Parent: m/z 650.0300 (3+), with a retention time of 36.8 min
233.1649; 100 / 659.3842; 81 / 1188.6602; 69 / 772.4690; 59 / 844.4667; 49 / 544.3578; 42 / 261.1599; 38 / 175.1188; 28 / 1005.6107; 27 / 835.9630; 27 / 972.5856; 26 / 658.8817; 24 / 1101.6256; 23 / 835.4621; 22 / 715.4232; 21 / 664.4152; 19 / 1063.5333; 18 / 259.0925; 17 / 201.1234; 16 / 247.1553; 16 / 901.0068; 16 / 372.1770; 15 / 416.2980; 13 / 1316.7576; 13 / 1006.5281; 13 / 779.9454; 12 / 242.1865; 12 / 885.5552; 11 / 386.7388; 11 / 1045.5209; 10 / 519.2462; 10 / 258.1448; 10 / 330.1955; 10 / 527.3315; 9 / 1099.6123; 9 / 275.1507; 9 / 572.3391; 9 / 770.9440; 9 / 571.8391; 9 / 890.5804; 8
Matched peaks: 233.16 [a2]; 659.38 [y5]; 1188.66 [y10]; 772.47 [y6]; 844.47 [y14²⁺]; 544.36 [y4]; 261.16 [b2]; 175.12 [y1]; 835.96 [y14-H2O²⁺ M+1]; 972.59 [y8]; 658.88 [y11²⁺]; 1101.63 [y9]; 835.46 [y14-H2O²⁺]; 715.42 [y12²⁺]; 1063.53 [b9]; 259.09 [int. EE]; 201.12 [int. SI]; 901.01 [y15²⁺]; 372.18 [int. LEE]; 416.30 [y3]; 1316.76 [y11]; 779.95 [y13²⁺]; 242.19 [int. LK]; 885.56 [y7]; 386.74 [y6²⁺]; 1045.52 [b9-H2O]; 519.25 [b4]; 330.20 [y5²⁺]; 527.33 [y4-NH3]; 770.94 [y13-H2O²⁺]
ID: FLEELKSESILDQIKR
Reliability: high, 99%
Elemental formula: C87H146N22O28; Theoretical neutral mass: 1947.0677 Da; Precursor mass error: +0.2 ppm; Cleavages seen: 14 of 15; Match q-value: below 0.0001; Observed mass: 1947.068 Da

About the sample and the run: Organism of origin: Flavobacterium johnsoniae UW101. Proteins were cut into peptides with trypsin. The measurements were made on Orbitrap Fusion Lumos.